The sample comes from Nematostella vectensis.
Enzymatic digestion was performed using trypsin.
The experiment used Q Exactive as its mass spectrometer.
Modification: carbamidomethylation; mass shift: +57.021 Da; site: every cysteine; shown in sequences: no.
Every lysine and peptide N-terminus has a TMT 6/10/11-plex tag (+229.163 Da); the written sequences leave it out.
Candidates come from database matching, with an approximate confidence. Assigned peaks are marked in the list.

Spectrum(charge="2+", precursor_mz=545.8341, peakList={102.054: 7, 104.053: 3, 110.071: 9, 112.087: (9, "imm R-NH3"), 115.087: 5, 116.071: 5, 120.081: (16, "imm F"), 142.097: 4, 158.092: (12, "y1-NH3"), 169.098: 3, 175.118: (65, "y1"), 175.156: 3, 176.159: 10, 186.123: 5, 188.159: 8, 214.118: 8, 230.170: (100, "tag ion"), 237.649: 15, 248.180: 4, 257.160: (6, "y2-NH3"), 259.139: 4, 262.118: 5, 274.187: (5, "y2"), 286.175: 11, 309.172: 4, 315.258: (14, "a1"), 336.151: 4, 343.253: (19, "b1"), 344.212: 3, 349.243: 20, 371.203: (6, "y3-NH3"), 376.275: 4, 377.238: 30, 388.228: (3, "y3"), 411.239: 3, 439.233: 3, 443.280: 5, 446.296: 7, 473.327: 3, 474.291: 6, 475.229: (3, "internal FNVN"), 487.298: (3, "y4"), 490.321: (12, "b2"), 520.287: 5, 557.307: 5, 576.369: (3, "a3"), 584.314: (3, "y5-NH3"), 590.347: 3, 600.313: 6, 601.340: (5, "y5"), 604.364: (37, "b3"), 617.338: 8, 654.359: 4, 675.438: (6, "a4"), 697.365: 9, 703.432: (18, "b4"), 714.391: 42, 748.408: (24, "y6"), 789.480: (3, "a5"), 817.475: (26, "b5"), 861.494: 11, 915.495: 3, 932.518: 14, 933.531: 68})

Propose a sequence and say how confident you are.
IFNVNVR
Reliability: 99%

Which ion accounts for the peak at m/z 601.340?
For m/z 601.340, the assignment is y5: the last 5 residues (NVNVR), charge 1+.

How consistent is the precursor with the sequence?
The deviation from the calculated m/z of 545.8322 is +3.6 ppm.

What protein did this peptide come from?
Protein DD3-3 (NEMVEDRAFT_v1g239646, A7RNS1), residues 403 to 409.

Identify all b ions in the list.
b1, b2, b3, b4 and b5.